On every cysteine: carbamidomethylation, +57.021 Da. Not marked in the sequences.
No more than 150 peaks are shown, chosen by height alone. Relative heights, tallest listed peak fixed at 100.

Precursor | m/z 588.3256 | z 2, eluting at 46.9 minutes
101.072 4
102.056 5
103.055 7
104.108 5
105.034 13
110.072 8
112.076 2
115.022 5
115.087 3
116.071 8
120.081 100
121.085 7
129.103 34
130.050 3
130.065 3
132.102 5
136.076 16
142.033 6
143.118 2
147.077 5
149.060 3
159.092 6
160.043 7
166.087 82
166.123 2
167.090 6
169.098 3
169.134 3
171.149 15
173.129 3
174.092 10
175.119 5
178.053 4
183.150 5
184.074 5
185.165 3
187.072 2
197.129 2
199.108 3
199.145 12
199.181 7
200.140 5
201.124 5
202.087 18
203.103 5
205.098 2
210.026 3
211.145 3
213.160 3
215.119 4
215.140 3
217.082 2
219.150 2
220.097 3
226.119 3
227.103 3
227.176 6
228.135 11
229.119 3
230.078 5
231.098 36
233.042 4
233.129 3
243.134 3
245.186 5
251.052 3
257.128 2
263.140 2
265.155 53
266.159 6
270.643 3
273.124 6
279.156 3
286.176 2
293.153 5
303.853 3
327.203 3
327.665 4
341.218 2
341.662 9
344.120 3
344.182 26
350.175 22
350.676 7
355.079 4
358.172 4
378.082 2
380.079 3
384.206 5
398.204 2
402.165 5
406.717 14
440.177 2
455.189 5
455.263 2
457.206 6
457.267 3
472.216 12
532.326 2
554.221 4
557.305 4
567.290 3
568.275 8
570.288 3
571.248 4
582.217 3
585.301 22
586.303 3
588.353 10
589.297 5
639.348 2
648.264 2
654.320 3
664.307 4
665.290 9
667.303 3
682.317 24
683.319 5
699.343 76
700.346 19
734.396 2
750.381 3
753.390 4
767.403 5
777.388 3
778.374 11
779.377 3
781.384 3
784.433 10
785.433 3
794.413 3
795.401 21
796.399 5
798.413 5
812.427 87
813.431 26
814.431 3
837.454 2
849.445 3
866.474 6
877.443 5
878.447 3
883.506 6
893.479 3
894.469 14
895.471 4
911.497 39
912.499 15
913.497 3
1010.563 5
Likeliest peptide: KNDNLNIVVF [confident]
Mods: none; Formula: C53H86N14O16; Theoretical neutral mass: 1174.6346 Da; Error: +1.7 ppm; Bonds covered: 7 of 9; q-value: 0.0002; From protein: Dynein light chain (BOX15_Mlig014142g2, A0A267FSA6); Measured neutral mass: 1174.637 Da; Order not shown by the fragments: K1-D3
Identified fragments:
  166.087 y1 +F
  265.155 y2 +V
  358.172 b3 +KND
  472.216 b4 +N
  585.301 b5 +L
  293.153 b5^2
  699.343 b6 +N
  350.175 b6^2
  812.427 b7 +I
  406.717 b7^2
  911.497 b8 +V
  1010.563 b9 +V
  226.119 b2-17
  455.189 b4-17
  567.290 b5-18
  568.275 b5-17
  682.317 b6-17
  341.662 b6-17^2
  794.413 b7-18
  795.401 b7-17
  398.204 b7-17^2
  893.479 b8-18
  894.469 b8-17
  557.305 a5
  784.433 a7
  883.506 a8
  171.149 int VV-28
  185.165 int IV-28
  199.145 int VV
  200.140 int NL-28
  213.160 int IV
  228.135 int NL
  230.078 int ND
  327.203 int NIV
  341.218 int LNI
  344.120 int NDN
  455.263 int NLNI
  457.206 int NDNL
  120.081 Imm-F
  121.085 Imm-F 13C
  167.090 y1 13C
  266.159 y2 13C
  350.676 b6^2 13C
  586.303 b5 13C
  683.319 b6-17 13C
  700.346 b6 13C
  785.433 a7 13C
  796.399 b7-17 13C
  813.431 b7 13C
  814.431 b7 13C2
  895.471 b8-17 13C
  912.499 b8 13C
  913.497 b8 13C2

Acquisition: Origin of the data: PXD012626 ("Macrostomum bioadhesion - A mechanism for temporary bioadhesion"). In terms of species, the sample is from Macrostomum lignano. Conditions of this sample: strain: DV1; material: tail tissue; extract: deglycosylated. The sample was digested using Lys-N. How were the spectra acquired? On Q Exactive, using HCD.